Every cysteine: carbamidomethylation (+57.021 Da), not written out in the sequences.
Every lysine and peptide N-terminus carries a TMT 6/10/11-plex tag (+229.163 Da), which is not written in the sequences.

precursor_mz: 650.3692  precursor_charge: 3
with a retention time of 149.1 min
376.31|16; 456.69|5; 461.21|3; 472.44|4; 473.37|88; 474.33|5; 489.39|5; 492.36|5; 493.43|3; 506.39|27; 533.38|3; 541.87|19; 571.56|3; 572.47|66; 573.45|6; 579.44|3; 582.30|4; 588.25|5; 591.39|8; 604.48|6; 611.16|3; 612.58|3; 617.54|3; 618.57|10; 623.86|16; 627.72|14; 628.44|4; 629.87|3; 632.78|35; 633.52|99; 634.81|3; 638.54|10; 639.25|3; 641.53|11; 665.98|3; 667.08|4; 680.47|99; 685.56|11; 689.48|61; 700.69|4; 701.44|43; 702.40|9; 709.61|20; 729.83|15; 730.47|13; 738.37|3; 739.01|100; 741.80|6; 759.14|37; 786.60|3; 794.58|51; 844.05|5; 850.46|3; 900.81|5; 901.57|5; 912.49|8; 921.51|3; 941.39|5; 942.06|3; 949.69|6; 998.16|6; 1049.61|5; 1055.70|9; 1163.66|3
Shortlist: {"FGTEWAQNTIVPK": "secure"}
Chemical formula: C85[13C]8H143N19[15N]2O24 | Monoisotopic mass: 1948.0824 Da | Precursor mass error: +1.7 ppm | Matched intensity: 51% | Source protein: Serine/threonine-protein phosphatase 2A 65 kDa regulatory subunit A beta isoform (PPP2R1B, P30154) | Stretches of unproven order: F1-W5
Ion assignments: 376.31 is y1 | 473.37 is y2 | 572.47 is y3 | 685.56 is y4 | 786.60 is y5 | 900.81 is y6 | 850.46 is b5 | 921.51 is b6 | 1049.61 is b7 | 1163.66 is b8 | 632.78 is b9^2+ | 689.48 is b10^2+ | 739.01 is b11^2+ | 623.86 is b9-H2O^2+ | 680.47 is b10-H2O^2+ | 729.83 is b11-H2O^2+ | 474.33 is y2 M+1

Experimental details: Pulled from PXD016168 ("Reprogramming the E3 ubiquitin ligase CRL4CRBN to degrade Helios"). The sample analysed here came from Homo sapiens. Sample details: run type: fraction series; strain: Jurkat; material: cells; health: T-cell acute lymphoblastic leukemia cell line; time: 4 hours; tmt channels: vehicle (DMSO) x3, ALV1 1 µM, ALV2 1 µM; fraction: 8. The protease used was trypsin. Recorded with CID fragmentation (instrument: Orbitrap Fusion Lumos). MS2 resolution: low (0.5 m/z tolerance).